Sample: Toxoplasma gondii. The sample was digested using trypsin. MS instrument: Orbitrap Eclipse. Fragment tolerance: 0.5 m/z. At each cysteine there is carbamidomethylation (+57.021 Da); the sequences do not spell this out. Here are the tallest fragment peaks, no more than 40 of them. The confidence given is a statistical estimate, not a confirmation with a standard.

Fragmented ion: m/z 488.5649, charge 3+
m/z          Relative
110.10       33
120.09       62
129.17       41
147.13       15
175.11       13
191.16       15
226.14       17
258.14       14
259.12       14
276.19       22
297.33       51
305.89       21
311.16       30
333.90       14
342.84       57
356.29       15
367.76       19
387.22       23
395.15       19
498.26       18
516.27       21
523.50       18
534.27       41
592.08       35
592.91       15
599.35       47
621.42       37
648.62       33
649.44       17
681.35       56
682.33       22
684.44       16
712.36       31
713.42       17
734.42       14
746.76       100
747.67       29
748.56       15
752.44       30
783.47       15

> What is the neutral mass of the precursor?
The expression (m/z − 1.00728) × 3 evaluates to 1462.673 Da.

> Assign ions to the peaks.
110.10 -> Imm-H, 120.09 -> Imm-F, 129.17 -> y1-H2O, 147.13 -> y1, 191.16 -> a2, 258.14 -> y2-H2O, 276.19 -> y2, 356.29 -> b3, 367.76 -> y6-H2O^2, 387.22 -> y3-H2O, 395.15 -> b4-H2O, 516.27 -> y4-H2O, 534.27 -> y4, 599.35 -> b6, 681.35 -> y5, 682.33 -> y5 13C, 712.36 -> b7, 713.42 -> b7 13C, 752.44 -> y6, 783.47 -> b8

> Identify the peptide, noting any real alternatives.
AFHGEGLAFEEEK (0.99)

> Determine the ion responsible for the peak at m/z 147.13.
The signal at m/z 147.13 corresponds to y1, namely the last residue (K), charge 1+.

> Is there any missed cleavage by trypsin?
It has none.

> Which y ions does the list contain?
y1, y2, y4, y5 and y6.